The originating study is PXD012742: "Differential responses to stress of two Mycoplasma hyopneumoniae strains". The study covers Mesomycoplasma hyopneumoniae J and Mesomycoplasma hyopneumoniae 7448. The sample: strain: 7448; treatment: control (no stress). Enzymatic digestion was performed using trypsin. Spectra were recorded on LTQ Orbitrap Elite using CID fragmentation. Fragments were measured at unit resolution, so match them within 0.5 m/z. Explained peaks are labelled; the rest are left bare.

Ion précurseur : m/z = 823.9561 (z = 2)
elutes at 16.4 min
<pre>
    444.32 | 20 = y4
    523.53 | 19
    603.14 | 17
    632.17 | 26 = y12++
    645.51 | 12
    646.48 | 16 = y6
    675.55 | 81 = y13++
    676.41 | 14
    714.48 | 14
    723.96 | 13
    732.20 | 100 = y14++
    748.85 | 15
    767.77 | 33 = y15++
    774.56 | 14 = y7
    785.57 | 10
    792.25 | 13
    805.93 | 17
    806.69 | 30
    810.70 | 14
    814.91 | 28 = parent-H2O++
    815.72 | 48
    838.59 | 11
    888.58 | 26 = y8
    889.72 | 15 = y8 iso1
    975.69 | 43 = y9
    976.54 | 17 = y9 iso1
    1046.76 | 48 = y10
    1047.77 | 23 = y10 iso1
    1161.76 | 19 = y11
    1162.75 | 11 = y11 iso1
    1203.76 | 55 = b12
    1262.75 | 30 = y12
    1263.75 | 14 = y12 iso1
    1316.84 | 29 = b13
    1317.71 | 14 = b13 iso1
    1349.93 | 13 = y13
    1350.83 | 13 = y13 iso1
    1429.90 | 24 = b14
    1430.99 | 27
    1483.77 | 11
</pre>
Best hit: IAISTDASNKSDLIAK (99%)
Share of listed intensity explained: 71%
Bond coverage: 13 of 15
Observed mass: 1645.898 Da